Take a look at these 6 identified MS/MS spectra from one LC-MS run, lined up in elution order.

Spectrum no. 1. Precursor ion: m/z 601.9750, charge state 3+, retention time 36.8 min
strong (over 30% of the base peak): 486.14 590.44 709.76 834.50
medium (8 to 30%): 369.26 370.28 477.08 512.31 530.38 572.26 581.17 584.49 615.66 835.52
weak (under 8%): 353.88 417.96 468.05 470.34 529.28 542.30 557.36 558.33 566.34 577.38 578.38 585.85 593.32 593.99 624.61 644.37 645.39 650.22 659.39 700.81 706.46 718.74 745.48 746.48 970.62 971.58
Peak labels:
ion	m/z
y(3)	369.26
y(3) 13C	370.28
y(4)	470.34
y(9)(2+)	486.14
b(7)(2+)	530.38
y(5)	557.36
b(3)	577.38
b(8)(2+)	581.17
y(6)	644.37
b(4)	706.46
b(11)-H2O(2+)	709.76
y(7)	745.48
b(5)	834.50
y(9)	970.62
Candidate peptides:
1. (tmt)-EAFEQPQTSSTPPR | 0.99
Molecular formula: C75[13C]4H123N20[15N]O27 | Intensity explained: 46% | Precursor neutral mass: 1802.903 Da | Residues the ladder does not order: E1-F3, P6-Q7, P12-R14

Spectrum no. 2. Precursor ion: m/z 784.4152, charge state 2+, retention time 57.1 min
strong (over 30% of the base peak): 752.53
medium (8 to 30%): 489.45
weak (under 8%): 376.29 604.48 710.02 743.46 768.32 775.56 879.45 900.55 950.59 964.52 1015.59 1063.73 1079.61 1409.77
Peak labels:
ion	m/z
y(1)	376.29
y(2)	489.45
y(3)	604.48
precursor-H2O(2+)	775.56
y(6)	950.59
b(6)	964.52
b(7)	1079.61
Candidate peptides:
1. (tmt)-M(ox)QLAC(cam)DDLK(tmt) | 0.99
Molecular formula: C60[13C]8H116N14[15N]2O21S2 | Intensity explained: 19% | Precursor neutral mass: 1566.816 Da | Residues the ladder does not order: M1-L3, A4-D6

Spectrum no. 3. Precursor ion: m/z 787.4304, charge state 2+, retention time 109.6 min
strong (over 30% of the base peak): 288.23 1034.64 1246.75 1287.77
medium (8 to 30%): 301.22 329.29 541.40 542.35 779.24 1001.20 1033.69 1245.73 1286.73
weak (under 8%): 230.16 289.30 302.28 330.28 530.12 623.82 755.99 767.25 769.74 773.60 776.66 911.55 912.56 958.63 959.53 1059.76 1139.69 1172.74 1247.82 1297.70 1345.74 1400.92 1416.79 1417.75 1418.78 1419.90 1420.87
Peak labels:
ion	m/z
y(2)	288.23
a(1)	301.22
b(1)	329.29
b(3)	541.40
y(6)-H2O	773.60
precursor-NH3(2+)	779.24
b(6)	911.55
y(8)	1033.69
y(10)	1245.73
b(9)	1286.73
Candidate peptides:
1. (tmt)-VPDNQQFLDLR | 0.90
Molecular formula: C67[13C]4H113N18[15N]O21 | Intensity explained: 33% | Precursor neutral mass: 1572.846 Da | Residues the ladder does not order: P2-D3, N4-Q6, F7-D9, L10-R11

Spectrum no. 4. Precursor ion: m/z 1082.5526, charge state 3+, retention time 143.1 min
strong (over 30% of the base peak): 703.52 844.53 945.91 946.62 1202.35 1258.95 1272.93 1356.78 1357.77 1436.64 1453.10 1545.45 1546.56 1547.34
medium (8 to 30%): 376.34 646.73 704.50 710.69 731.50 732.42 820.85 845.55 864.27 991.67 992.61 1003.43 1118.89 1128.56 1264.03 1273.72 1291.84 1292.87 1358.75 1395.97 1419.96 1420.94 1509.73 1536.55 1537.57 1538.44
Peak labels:
ion	m/z
y(1)	376.34
y(8)(2+)	646.73
y(4)	703.52
y(4) 13C	704.50
y(10)(2+)	710.69
b(4)	731.50
b(4) 13C	732.42
y(12)(2+)	820.85
b(5)	844.53
b(5) 13C	845.55
y(13)(2+)	864.27
y(14)(2+)	945.91
b(6)	991.67
b(6) 13C	992.61
y(15)(2+)	1003.43
y(17)(2+)	1128.56
y(8)	1291.84
y(8) 13C	1292.87
b(9)	1356.78
y(10)	1419.96
y(10) 13C	1420.94
Candidate peptides:
1. (tmt)-INC(cam)NIFSYDYSGYGASSGK(tmt)PTEK(tmt) | 0.99
Molecular formula: C136[13C]12H224N31[15N]3O45S | Intensity explained: 43% | Precursor neutral mass: 3244.636 Da | Residues the ladder does not order: I1-N4, S7-Y8, G12-Y13, G14-A15, S16-K19, P20-E22

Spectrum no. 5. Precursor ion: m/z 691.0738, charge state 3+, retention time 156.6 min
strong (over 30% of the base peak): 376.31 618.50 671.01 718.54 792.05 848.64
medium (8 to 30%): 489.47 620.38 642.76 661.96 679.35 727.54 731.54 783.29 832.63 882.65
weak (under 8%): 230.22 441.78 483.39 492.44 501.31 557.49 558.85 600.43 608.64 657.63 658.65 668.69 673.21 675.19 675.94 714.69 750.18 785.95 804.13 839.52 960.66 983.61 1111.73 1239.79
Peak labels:
ion	m/z
y(1)	376.31
b(7)-H2O(2+)	483.39
y(2)	489.47
b(7)(2+)	492.44
b(3)	557.49
y(3)-H2O	600.43
y(3)	618.50
b(9)(2+)	620.38
b(10)-H2O(2+)	661.96
b(10)(2+)	671.01
b(11)-H2O(2+)	718.54
b(11)(2+)	727.54
y(4)	731.54
b(12)-H2O(2+)	783.29
b(12)(2+)	792.05
y(5)	832.63
b(13)-H2O(2+)	839.52
b(13)(2+)	848.64
b(6)	882.65
y(6)	960.66
b(7)	983.61
b(8)	1111.73
b(9)	1239.79
Candidate peptides:
1. (tmt)-VLDPEVTQQTIELK(tmt) | 0.99
Molecular formula: C87[13C]8H161N19[15N]2O29 | Intensity explained: 85% | Precursor neutral mass: 2070.200 Da | Residues the ladder does not order: V1-D3, P4-V6

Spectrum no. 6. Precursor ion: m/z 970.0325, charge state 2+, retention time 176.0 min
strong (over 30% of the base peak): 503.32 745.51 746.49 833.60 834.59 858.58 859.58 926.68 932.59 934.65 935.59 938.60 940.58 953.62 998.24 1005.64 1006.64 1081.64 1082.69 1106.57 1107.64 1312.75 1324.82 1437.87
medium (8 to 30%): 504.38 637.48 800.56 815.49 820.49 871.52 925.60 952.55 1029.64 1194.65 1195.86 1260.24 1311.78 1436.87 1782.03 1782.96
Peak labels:
ion	m/z
b(3)	503.32
b(3) 13C	504.38
y(3)	637.48
b(5)	745.51
b(5) 13C	746.49
y(5)-NH3	820.49
b(6)	858.58
b(6) 13C	859.58
y(6)	934.65
b(7)	1005.64
y(7)	1081.64
y(8)	1194.65
y(10)	1436.87
Candidate peptides:
1. (tmt)-SADLEIFPAENFK(tmt) | 0.90
Molecular formula: C84[13C]8H141N17[15N]2O26 | Intensity explained: 33% | Precursor neutral mass: 1938.050 Da | Residues the ladder does not order: S1-D3, L4-E5, P8-E10, N11-K13

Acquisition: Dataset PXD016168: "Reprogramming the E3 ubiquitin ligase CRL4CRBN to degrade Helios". The biological source of the sample is Homo sapiens. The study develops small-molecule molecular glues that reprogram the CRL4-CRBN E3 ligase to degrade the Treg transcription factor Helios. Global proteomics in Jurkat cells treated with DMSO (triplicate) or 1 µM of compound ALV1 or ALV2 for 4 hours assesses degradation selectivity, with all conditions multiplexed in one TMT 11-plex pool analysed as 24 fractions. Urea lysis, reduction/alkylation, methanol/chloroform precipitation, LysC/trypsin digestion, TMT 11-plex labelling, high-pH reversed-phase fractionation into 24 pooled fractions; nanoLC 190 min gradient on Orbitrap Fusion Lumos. Sample conditions: run type: fraction series; strain: Jurkat; material: cells; health: T-cell acute lymphoblastic leukemia cell line; time: 4 hours; tmt channels: vehicle (DMSO) x3, ALV1 1 µM, ALV2 1 µM; fraction: 18. Proteins were cut into peptides with trypsin. The spectra come from Orbitrap Fusion Lumos, and fragmentation was by CID. Expect fragment mass errors of up to 0.5 m/z.